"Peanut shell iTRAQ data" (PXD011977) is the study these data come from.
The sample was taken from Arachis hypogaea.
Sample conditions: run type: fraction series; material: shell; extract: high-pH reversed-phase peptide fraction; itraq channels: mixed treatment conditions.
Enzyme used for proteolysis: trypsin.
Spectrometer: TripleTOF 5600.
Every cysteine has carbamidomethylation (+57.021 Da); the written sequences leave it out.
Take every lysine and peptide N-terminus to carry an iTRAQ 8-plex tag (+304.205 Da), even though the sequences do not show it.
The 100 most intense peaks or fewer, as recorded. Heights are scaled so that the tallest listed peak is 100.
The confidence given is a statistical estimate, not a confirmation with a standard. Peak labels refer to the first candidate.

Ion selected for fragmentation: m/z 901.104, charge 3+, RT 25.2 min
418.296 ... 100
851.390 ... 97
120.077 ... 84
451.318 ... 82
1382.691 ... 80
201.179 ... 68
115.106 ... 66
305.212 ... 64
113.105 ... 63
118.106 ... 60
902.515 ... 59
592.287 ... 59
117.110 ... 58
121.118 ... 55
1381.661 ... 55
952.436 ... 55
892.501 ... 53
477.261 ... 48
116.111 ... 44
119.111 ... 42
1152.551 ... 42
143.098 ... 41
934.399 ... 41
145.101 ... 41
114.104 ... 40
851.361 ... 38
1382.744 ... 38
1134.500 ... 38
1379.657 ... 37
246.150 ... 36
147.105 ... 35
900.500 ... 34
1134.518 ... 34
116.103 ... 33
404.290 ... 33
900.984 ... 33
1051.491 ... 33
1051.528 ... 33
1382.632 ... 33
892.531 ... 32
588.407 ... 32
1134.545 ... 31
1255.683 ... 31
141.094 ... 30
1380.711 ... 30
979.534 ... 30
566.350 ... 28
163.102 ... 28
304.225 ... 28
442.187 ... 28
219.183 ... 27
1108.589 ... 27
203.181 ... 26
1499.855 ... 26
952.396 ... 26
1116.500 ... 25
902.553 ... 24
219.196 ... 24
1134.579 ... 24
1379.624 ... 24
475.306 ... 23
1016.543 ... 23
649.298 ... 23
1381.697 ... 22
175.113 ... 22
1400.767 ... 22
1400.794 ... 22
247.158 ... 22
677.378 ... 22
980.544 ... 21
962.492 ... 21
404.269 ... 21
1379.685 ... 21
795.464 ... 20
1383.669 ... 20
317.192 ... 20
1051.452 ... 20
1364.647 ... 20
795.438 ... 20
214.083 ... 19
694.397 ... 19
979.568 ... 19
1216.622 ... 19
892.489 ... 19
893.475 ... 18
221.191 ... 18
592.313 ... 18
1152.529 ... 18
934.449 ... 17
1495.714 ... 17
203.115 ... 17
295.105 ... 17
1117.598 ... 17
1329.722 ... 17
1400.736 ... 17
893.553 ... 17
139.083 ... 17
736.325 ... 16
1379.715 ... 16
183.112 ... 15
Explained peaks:
451.318 y1+ +K
566.350 y2+ +D
694.397 y3+ +Q
795.464 y4+ +T
892.501 y5+ +P
979.534 y6+ +S
1108.589 y7+ +E
477.261 b2+ +GD
592.287 b3+ +D
649.298 b4+ +G
851.361 b6+ +SD
952.396 b7+ +T
1051.491 b8+ +V
1152.529 b9+ +T
677.378 y3-NH3+
962.492 y6-NH3+
934.399 b7-H2O+
1134.518 b9-H2O+
1382.632 b11-CH4SO+
305.212 intact tag
113.105 reporter
114.104 reporter
115.106 reporter
116.103 reporter
116.111 reporter
117.110 reporter
118.106 reporter
119.111 reporter
121.118 reporter
980.544 y6+ isotope
Best match: GDDGSDTVTFM(ox)FESPTQDK
Assignment confidence: 0.99
Calculated mass: 2700.2686 Da | Share of listed intensity explained: 36% | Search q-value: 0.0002